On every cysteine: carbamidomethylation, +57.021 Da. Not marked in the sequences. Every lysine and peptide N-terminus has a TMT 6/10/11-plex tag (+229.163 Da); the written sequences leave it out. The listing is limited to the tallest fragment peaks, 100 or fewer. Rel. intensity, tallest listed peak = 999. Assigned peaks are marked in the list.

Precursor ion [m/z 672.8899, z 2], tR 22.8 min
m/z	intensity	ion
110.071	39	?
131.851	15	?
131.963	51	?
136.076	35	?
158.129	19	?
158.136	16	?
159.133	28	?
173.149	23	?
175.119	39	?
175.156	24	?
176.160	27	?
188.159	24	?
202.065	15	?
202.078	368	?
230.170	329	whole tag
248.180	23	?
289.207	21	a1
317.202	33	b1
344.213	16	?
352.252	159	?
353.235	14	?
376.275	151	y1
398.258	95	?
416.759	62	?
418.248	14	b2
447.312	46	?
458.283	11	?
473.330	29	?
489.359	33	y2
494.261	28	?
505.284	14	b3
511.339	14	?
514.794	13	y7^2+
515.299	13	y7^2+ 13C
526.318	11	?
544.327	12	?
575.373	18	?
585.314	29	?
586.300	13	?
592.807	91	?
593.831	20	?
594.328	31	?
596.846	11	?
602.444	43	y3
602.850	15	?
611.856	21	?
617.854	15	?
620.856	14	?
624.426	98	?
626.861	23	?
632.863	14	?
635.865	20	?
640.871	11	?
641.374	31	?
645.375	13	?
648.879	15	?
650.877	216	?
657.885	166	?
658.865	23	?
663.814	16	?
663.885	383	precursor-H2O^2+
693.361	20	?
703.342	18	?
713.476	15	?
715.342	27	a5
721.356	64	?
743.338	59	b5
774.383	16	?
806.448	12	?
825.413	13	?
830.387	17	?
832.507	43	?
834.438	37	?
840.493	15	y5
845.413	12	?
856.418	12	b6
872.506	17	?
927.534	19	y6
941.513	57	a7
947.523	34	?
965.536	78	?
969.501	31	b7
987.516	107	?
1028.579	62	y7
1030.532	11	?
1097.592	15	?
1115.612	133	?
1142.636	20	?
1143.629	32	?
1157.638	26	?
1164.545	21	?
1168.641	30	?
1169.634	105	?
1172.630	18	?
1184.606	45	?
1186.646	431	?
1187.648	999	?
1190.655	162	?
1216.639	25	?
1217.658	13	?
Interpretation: STSSEILK with a sodium ion in place of a proton (+21.982 Da) (unlocalised)
Chance of being right: 40%
Precursor neutral mass: 1343.765 Da

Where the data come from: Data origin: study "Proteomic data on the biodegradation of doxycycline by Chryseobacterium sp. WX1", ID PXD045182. Sample origin: Chryseobacterium sp. P567. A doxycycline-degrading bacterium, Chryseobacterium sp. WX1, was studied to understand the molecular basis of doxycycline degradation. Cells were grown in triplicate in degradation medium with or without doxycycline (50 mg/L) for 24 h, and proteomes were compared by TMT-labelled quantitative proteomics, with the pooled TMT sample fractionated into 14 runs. Experimental condition: strain: WX1; material: cells; time: 24 h; medium: doxycycline degradation medium. The proteins were cleaved with trypsin. MS/MS on Orbitrap Exploris 480, fragmentation by HCD.